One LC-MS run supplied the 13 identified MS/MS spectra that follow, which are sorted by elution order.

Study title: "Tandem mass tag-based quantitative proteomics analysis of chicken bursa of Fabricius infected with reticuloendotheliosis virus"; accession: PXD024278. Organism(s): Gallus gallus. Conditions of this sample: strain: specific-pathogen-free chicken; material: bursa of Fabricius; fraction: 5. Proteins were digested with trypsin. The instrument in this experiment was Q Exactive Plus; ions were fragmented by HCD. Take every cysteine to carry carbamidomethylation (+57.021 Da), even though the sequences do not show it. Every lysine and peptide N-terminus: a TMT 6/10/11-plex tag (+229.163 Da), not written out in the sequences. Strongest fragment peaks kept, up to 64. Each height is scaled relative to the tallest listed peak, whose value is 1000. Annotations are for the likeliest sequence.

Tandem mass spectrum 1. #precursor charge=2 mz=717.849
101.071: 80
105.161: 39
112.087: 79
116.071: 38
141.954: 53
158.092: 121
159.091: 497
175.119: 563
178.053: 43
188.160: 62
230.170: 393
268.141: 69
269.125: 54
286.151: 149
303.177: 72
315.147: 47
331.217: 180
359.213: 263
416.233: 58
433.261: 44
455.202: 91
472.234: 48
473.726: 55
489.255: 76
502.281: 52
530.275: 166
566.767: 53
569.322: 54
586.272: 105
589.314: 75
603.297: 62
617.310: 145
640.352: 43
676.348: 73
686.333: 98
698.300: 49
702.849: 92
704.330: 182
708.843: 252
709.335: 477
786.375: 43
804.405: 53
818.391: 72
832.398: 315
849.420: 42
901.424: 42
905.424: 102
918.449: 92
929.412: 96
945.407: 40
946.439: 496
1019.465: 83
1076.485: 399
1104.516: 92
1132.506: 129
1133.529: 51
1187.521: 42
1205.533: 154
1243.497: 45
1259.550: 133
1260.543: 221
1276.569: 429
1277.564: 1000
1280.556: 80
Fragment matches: 175.119 y1 | 303.177 y2 | 489.255 y3 | 603.297 y4 | 818.391 y6 | 905.424 y7 | 1019.465 y8 | 1076.485 y9 | 359.213 b1 | 416.233 b2 | 530.275 b3 | 617.310 b4 | 832.398 b6 | 946.439 b7 | 1132.506 b8 | 158.092 y1-NH3 | 286.151 y2-NH3 | 472.234 y3-NH3 | 586.272 y4-NH3 | 686.333 b5-H2O | 929.412 b7-NH3 | 331.217 a1 | 502.281 a3 | 589.314 a4 | 804.405 a6 | 918.449 a7 | 708.843 parent-H2O^2 | 709.335 parent-NH3^2 | 101.071 Imm-Q | 112.087 Imm-R-NH3 | 159.091 Imm-W | 230.170 cleaved tag
Candidate peptides:
  EGNSSQNWQR: 99%

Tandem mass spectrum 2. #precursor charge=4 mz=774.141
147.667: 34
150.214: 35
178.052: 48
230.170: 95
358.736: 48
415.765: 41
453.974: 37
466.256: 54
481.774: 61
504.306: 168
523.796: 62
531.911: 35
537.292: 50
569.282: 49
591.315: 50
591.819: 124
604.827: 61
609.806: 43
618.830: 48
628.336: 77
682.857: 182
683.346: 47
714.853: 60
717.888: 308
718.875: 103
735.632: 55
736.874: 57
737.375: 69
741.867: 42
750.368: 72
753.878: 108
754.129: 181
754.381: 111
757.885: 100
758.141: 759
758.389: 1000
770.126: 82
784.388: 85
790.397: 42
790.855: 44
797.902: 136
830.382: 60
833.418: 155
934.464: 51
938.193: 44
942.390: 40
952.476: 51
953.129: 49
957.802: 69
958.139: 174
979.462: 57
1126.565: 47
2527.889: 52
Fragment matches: 504.306 y4^2 | 717.888 y8^2 | 797.902 y9^2 | 833.418 y10^2 | 358.736 b2^2 | 415.765 b3^2 | 569.282 b5^2 | 714.853 b7^2 | 750.368 b8^2 | 830.382 b9^2 | 741.867 b8-NH3^2 | 758.141 parent-CH4SO^4 | 230.170 cleaved tag | 758.389 parent-CH4SO^4 M+1
Candidate peptides:
  KENCM[+15.9949]YQACPSQDCNKK: 90%

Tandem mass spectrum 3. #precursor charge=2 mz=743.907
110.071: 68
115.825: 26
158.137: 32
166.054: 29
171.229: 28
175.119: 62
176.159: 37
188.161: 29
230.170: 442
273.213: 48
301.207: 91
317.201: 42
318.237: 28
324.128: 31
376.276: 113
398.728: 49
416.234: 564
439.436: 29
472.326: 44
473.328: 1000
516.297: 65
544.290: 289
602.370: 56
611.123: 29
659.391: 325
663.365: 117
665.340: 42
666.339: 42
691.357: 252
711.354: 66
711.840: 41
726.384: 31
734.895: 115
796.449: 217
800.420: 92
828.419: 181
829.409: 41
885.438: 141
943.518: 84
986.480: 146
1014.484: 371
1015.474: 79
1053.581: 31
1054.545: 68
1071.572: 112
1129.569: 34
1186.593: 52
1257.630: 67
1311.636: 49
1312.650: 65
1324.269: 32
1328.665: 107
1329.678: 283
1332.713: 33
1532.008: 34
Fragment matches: 376.276 y1 | 473.328 y2 | 602.370 y3 | 659.391 y4 | 796.449 y5 | 398.728 y5^2 | 943.518 y6 | 1071.572 y7 | 1186.593 y8 | 301.207 b1 | 416.234 b2 | 544.290 b3 | 691.357 b4 | 828.419 b5 | 885.438 b6 | 1014.484 b7 | 1054.545 y7-NH3 | 273.213 a1 | 516.297 a3 | 663.365 a4 | 800.420 a5 | 734.895 parent-H2O^2 | 324.128 internal HGE | 110.071 Imm-H | 230.170 cleaved tag
Candidate peptides:
  ADQFHGEPK: 99%

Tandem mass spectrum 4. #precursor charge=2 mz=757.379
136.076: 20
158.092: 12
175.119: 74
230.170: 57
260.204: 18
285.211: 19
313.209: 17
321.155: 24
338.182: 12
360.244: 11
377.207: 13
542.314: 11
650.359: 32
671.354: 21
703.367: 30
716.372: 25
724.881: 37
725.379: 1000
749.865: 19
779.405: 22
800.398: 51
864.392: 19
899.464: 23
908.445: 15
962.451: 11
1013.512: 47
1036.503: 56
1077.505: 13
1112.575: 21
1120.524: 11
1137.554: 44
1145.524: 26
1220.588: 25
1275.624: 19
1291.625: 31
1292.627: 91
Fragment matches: 175.119 y1 | 338.182 y2 | 650.359 y5 | 779.405 y6 | 908.445 y7 | 1036.503 y8 | 1137.554 y9 | 377.207 b1 | 864.392 b5 | 1077.505 b7 | 158.092 y1-NH3 | 321.155 y2-NH3 | 1120.524 y9-NH3 | 542.314 b3-CH4SO | 671.354 b4-CH4SO | 800.398 b5-CH4SO | 899.464 b6-CH4SO | 1013.512 b7-CH4SO | 1112.575 b8-CH4SO | 725.379 parent-CH4SO^2 | 136.076 Imm-Y | 230.170 cleaved tag
Candidate peptides:
  M[+15.9949]TQEEVNVYR: 99%

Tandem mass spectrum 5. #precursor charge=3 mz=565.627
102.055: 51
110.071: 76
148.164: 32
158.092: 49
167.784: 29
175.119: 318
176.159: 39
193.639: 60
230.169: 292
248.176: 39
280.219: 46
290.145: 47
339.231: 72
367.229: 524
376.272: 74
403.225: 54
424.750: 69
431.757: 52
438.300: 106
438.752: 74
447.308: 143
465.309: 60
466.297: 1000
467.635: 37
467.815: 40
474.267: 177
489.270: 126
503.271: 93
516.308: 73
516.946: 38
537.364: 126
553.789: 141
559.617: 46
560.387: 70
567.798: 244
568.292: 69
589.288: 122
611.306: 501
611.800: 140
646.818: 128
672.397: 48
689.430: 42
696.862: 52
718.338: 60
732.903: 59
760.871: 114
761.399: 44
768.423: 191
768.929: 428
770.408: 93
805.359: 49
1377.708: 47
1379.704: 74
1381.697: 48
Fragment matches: 175.119 y1 | 290.145 y2 | 403.225 y3 | 474.267 y4 | 589.288 y5 | 718.338 y6 | 805.359 y7 | 193.639 b1^2 | 689.430 b4 | 489.270 b7^2 | 553.789 b8^2 | 611.306 b9^2 | 646.818 b10^2 | 760.871 b12^2 | 158.092 y1-NH3 | 516.308 b2-NH3 | 672.397 b4-NH3 | 559.617 parent-H2O^3 | 102.055 Imm-E | 230.169 cleaved tag
Candidate peptides:
  RFVGNSSEDALDR: 99%

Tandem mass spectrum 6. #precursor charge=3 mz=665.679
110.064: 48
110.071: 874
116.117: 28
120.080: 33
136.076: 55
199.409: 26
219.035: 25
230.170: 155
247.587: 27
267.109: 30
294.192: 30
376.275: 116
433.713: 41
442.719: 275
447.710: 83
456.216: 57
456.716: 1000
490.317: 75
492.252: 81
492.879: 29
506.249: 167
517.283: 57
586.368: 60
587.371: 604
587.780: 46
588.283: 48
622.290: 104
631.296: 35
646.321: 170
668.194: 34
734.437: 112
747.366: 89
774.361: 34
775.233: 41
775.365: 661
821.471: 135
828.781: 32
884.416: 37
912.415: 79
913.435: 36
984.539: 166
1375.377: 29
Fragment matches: 376.275 y1 | 490.317 y2 | 587.371 y3 | 294.192 y3^2 | 734.437 y4 | 821.471 y5 | 984.539 y6 | 517.283 b3 | 646.321 b4 | 775.365 b5 | 912.415 b6 | 456.716 b6^2 | 506.249 b7^2 | 587.780 b8^2 | 631.296 b9^2 | 447.710 b6-H2O^2 | 622.290 b9-H2O^2 | 747.366 a5 | 267.109 internal EH | 110.071 Imm-H | 120.080 Imm-F | 136.076 Imm-Y | 230.170 cleaved tag | 588.283 b8^2 M+1
Candidate peptides:
  ASEEEHVYSFPNK: 99%

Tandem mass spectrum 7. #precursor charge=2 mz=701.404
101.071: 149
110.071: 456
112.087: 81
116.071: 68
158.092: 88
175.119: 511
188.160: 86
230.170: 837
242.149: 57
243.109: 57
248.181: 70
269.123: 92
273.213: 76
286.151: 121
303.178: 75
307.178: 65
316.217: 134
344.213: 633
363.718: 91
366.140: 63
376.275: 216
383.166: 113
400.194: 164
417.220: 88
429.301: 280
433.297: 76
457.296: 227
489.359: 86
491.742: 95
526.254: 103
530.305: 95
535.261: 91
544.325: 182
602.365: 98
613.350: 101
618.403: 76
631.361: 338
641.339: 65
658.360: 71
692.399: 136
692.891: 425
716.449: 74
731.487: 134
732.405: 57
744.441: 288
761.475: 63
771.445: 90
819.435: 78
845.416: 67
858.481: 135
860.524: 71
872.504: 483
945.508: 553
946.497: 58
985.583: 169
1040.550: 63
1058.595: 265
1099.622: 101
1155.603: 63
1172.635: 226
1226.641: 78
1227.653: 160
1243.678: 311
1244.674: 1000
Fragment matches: 175.119 y1 | 303.178 y2 | 417.220 y3 | 530.305 y4 | 658.360 y5 | 771.445 y6 | 858.481 y7 | 945.508 y8 | 1058.595 y9 | 344.213 b1 | 457.296 b2 | 544.325 b3 | 631.361 b4 | 744.441 b5 | 872.504 b6 | 985.583 b7 | 1099.622 b8 | 158.092 y1-NH3 | 286.151 y2-NH3 | 400.194 y3-NH3 | 641.339 y5-NH3 | 613.350 b4-H2O | 316.217 a1 | 429.301 a2 | 716.449 a5 | 692.399 parent-H2O^2 | 692.891 parent-NH3^2 | 242.149 internal LQ | 243.109 internal NQ | 101.071 Imm-Q | 112.087 Imm-R-NH3 | 230.170 cleaved tag
Candidate peptides:
  NISSLQLNQR: 99%

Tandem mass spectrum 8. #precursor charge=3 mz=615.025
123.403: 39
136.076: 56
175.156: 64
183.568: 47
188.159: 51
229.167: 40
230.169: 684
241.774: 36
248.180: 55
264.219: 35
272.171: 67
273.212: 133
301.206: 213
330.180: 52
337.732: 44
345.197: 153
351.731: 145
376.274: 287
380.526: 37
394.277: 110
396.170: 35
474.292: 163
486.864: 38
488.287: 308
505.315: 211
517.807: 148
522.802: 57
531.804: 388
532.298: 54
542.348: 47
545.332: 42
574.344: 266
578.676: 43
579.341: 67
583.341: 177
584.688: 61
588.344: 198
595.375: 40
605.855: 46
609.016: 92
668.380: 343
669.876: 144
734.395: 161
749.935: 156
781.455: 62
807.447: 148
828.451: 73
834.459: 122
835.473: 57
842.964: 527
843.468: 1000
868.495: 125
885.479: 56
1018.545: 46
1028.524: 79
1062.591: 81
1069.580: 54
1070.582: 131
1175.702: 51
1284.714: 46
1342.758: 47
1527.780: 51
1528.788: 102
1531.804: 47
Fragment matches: 376.274 y1 | 505.315 y2 | 668.380 y3 | 781.455 y4 | 868.495 y5 | 1028.524 y6 | 749.935 y8^2 | 345.197 b1 | 351.731 b2^2 | 488.287 b4^2 | 1062.591 b5 | 531.804 b5^2 | 588.344 b6^2 | 669.876 b7^2 | 734.395 b8^2 | 522.802 b5-H2O^2 | 579.341 b6-H2O^2 | 609.016 parent-H2O^3 | 136.076 Imm-Y | 230.169 cleaved tag
Candidate peptides:
  DKLCSIYEK: 99%

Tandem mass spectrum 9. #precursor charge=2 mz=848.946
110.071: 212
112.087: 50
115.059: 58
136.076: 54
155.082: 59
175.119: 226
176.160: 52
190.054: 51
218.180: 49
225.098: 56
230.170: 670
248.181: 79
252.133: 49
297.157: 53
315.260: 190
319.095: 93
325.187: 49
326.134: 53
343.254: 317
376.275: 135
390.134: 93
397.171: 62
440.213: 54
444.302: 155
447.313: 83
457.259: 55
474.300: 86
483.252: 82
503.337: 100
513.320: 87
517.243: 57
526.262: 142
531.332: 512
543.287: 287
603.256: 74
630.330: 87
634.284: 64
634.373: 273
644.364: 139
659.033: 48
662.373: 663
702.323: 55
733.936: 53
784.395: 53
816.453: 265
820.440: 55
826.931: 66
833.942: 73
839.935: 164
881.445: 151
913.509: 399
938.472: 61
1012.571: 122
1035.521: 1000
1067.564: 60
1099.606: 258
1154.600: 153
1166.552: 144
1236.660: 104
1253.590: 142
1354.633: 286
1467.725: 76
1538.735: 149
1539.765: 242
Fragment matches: 175.119 y1 | 543.287 y5 | 784.395 y8 | 881.445 y9 | 938.472 y10 | 1035.521 y11 | 1166.552 y12 | 1253.590 y13 | 1354.633 y14 | 343.254 b1 | 444.302 b2 | 531.332 b3 | 662.373 b4 | 816.453 b6 | 913.509 b7 | 1067.564 b9 | 1154.600 b10 | 526.262 y5-NH3 | 513.320 b3-H2O | 644.364 b4-H2O | 315.260 a1 | 503.337 a3 | 839.935 parent-H2O^2 | 155.082 internal PG | 252.133 internal PGP | 112.087 Imm-R-NH3 | 230.170 cleaved tag
Candidate peptides:
  LTSMPGPPGSPPSSR: 99%

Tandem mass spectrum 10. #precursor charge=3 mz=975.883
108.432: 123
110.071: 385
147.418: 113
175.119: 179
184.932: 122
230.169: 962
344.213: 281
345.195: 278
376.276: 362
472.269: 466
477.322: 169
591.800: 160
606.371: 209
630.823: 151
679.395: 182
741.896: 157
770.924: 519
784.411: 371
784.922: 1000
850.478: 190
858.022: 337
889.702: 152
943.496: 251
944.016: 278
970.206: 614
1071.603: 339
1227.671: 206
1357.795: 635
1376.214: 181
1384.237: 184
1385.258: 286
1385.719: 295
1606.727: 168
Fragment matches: 376.276 y1 | 477.322 y2 | 606.371 y3 | 850.478 y5 | 1357.795 y10 | 679.395 y10^2 | 858.022 y11^2 | 1071.603 y15^2 | 1227.671 y18^2 | 344.213 b1 | 472.269 b2 | 784.411 b5 | 784.922 b10^2 | 970.206 parent-NH3^3 | 230.169 cleaved tag
Candidate peptides:
  NQPSQPSNEKPPSLLMIETK: 90%

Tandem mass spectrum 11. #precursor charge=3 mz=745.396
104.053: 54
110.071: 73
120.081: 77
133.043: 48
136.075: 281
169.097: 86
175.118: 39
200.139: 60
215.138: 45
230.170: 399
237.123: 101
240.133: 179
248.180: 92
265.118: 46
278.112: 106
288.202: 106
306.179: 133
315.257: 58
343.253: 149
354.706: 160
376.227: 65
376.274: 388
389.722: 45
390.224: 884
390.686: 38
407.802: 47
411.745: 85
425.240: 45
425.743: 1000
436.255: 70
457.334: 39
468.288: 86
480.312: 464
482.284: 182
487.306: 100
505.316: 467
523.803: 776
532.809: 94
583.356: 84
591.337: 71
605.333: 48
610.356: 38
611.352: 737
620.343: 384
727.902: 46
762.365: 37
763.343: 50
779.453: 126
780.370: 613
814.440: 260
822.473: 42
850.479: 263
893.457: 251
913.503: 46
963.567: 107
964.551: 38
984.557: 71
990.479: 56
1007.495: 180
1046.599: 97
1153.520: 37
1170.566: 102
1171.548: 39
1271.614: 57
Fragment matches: 376.274 y1 | 505.316 y2 | 620.343 y3 | 780.370 y4 | 390.686 y4^2 | 893.457 y5 | 1007.495 y6 | 1170.566 y7 | 1271.614 y8 | 343.253 b1 | 480.312 b2 | 611.352 b3 | 306.179 b3^2 | 354.706 b4^2 | 390.224 b5^2 | 850.479 b6 | 425.743 b6^2 | 963.567 b7 | 482.284 b7^2 | 532.809 b8^2 | 727.902 b11^2 | 487.306 y2-H2O | 762.365 y4-H2O | 763.343 y4-NH3 | 990.479 y6-NH3 | 1046.599 b8-H2O | 523.803 b8-H2O^2 | 605.333 b9-H2O^2 | 315.257 a1 | 583.356 a3 | 169.097 internal PA | 215.138 internal LT | 237.123 internal TY-CO | 240.133 internal PAA | 265.118 internal TY | 278.112 internal YN | 104.053 Imm-M | 110.071 Imm-H | 133.043 Imm-C(cam) | 136.075 Imm-Y | 230.170 cleaved tag
Candidate peptides:
  IHMPAALTYNLCDEK: 99%

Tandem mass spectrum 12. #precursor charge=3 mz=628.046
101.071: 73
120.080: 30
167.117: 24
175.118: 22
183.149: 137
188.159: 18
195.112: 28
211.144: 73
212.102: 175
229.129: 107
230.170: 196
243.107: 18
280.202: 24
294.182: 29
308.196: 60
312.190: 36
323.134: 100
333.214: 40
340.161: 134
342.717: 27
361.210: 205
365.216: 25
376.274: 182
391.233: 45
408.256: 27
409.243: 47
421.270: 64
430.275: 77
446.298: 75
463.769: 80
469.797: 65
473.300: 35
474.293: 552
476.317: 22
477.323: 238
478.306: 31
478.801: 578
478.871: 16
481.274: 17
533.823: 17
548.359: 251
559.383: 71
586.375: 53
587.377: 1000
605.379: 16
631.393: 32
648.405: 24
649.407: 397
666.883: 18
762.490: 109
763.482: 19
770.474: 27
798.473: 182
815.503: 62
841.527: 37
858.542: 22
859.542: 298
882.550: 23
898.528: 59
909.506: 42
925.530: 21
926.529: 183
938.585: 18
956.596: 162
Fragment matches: 376.274 y1 | 477.323 y2 | 548.359 y3 | 649.407 y4 | 762.490 y5 | 859.542 y6 | 430.275 y6^2 | 956.596 y7 | 478.801 y7^2 | 361.210 b1 | 474.293 b2 | 587.377 b3 | 798.473 b5 | 926.529 b6 | 631.393 y4-H2O | 841.527 y6-H2O | 421.270 y6-H2O^2 | 938.585 y7-H2O | 469.797 y7-H2O^2 | 533.823 y8-H2O^2 | 909.506 b6-NH3 | 333.214 a1 | 446.298 a2 | 559.383 a3 | 770.474 a5 | 167.117 internal PP-CO | 183.149 internal IP-CO | 195.112 internal PP | 211.144 internal IP | 212.102 internal PN | 243.107 internal NQ | 294.182 internal PLT-H2O | 308.196 internal PPL | 312.190 internal PLT | 340.161 internal PNQ | 409.243 internal PPLT | 101.071 Imm-Q | 230.170 cleaved tag
Candidate peptides:
  MIIPNQPPLTATK: 99%

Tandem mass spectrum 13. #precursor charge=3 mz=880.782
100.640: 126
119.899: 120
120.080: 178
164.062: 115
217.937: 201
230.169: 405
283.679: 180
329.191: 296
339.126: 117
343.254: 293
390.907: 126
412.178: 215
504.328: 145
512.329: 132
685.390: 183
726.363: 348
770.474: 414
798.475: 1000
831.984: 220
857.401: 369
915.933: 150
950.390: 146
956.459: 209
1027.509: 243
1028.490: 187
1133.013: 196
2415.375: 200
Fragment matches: 329.191 y3 | 726.363 y7 | 857.401 y8 | 956.459 y9 | 1027.509 y10 | 343.254 b1 | 685.390 b5 | 798.475 b6 | 770.474 a6 | 412.178 internal PGQE | 230.169 cleaved tag
Candidate peptides:
  LMGPGLPGQEAM[+15.9949]SVAVMGGPWPGR: 90%